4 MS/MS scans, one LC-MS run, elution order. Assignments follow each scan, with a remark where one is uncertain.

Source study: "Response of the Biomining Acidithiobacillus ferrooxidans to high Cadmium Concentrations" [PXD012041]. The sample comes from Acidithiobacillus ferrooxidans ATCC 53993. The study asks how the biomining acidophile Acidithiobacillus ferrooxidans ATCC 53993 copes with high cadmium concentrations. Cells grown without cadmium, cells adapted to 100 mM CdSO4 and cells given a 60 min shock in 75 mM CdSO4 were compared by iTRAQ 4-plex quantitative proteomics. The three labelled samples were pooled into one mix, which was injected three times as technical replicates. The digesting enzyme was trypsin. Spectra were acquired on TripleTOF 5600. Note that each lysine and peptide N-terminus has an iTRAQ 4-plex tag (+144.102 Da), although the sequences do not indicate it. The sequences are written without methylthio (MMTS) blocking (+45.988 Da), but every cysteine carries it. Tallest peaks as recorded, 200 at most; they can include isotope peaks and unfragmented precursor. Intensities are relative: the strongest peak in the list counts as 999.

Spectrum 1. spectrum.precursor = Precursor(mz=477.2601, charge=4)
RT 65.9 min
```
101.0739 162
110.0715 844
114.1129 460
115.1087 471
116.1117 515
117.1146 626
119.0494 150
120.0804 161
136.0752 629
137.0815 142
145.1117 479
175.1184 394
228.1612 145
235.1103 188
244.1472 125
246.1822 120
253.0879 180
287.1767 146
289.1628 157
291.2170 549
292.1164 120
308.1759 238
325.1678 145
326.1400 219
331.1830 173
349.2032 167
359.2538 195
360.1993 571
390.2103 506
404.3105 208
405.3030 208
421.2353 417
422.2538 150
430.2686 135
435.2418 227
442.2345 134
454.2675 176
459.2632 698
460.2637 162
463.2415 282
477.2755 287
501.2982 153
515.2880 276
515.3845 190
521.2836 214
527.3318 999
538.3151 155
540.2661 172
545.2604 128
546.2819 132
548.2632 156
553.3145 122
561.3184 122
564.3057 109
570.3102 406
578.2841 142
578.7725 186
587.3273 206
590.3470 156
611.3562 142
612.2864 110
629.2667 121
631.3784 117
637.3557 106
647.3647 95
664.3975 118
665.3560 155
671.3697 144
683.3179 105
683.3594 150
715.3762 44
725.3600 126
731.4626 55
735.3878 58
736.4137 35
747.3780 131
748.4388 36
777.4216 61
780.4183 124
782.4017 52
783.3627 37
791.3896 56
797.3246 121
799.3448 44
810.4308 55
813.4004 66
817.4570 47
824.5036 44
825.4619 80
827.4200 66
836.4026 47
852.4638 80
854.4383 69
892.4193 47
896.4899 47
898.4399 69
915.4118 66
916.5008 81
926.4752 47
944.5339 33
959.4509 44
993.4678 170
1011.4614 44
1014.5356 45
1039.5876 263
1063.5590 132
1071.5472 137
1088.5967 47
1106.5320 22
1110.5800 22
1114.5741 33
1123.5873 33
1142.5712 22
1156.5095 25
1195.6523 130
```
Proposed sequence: unknown

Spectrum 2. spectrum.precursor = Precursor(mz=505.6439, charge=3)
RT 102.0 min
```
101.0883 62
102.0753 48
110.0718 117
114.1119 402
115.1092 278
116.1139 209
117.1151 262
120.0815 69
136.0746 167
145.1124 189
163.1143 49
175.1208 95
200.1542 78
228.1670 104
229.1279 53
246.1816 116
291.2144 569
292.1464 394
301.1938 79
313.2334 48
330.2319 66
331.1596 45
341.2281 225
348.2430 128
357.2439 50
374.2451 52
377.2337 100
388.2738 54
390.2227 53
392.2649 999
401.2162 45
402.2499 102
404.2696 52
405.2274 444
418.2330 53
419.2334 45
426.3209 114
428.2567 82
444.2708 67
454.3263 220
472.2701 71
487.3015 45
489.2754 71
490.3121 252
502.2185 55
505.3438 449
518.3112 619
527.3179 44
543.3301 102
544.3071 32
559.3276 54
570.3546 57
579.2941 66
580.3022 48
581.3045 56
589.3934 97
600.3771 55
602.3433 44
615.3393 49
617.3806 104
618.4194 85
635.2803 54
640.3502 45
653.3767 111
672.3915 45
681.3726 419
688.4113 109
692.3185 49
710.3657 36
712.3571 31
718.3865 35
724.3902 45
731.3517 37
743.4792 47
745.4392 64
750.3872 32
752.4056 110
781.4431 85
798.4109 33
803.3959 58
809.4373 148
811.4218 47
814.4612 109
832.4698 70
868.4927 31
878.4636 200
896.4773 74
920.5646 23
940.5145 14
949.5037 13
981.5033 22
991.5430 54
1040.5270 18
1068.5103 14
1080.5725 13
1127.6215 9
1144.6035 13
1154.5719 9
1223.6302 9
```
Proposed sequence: unassigned

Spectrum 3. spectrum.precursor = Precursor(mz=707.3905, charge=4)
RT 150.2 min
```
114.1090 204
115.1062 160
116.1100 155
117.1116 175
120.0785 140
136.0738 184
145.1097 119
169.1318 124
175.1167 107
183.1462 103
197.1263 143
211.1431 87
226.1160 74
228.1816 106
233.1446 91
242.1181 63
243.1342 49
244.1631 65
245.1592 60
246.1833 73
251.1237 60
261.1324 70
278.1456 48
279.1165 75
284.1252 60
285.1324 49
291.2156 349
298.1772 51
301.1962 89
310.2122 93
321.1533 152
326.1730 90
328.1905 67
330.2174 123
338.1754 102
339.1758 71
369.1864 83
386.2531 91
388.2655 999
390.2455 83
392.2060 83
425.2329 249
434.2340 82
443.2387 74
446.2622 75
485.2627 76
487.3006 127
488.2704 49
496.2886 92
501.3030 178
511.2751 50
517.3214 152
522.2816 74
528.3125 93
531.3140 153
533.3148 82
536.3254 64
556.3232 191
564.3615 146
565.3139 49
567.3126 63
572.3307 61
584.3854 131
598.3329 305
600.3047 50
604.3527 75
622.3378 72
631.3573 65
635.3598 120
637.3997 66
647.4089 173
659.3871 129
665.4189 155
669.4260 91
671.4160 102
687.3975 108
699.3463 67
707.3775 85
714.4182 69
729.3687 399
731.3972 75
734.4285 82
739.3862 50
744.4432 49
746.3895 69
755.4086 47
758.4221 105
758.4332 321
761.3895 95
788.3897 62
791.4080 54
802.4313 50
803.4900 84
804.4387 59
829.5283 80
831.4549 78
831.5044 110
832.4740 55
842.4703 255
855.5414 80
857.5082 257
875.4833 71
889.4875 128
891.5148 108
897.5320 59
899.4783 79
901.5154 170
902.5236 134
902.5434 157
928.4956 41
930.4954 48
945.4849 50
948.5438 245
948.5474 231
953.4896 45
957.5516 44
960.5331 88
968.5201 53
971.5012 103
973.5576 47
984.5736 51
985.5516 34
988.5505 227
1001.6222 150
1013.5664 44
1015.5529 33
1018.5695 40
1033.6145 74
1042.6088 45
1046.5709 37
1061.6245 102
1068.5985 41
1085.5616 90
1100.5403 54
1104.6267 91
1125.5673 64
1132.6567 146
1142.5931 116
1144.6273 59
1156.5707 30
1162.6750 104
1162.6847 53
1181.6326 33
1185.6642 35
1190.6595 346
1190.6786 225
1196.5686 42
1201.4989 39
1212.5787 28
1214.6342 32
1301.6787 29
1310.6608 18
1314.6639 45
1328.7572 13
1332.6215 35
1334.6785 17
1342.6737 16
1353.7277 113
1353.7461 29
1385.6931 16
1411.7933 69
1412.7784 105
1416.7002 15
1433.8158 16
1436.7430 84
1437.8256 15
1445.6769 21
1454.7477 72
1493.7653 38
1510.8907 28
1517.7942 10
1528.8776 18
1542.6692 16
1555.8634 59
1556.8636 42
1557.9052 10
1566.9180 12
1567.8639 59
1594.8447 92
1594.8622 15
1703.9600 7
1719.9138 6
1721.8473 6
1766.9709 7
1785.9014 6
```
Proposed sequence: unknown

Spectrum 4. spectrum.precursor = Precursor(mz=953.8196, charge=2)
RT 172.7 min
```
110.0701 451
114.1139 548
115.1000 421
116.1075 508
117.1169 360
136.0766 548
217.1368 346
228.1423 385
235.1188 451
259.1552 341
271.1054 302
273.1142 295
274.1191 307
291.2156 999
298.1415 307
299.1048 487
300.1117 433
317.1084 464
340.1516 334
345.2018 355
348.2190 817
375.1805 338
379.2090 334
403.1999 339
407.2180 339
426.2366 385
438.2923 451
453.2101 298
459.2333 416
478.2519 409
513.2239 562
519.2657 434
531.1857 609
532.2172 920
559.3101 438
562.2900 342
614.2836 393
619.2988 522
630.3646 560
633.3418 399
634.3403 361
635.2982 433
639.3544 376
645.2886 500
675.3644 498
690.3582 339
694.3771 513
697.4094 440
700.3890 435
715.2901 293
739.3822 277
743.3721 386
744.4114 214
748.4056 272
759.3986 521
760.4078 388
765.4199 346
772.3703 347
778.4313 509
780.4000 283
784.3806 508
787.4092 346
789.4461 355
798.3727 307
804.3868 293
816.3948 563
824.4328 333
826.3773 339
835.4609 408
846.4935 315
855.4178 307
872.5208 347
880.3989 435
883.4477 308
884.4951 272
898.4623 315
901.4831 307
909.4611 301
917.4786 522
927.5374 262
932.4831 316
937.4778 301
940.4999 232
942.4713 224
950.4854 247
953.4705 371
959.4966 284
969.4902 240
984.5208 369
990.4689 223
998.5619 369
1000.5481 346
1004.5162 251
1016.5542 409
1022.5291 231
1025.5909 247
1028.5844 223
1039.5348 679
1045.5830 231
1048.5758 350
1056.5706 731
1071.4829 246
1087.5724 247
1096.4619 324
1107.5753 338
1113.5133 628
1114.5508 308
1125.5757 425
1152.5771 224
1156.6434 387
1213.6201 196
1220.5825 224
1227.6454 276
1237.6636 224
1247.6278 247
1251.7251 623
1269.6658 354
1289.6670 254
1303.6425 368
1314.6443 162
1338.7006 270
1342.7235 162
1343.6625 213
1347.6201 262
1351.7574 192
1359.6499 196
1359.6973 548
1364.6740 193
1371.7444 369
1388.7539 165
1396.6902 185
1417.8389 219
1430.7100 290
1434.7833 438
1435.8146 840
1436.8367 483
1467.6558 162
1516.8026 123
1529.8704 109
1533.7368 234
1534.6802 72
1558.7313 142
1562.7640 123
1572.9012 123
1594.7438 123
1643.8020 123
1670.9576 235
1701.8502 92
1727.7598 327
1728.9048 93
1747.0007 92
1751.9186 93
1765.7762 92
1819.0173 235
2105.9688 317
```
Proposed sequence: not identified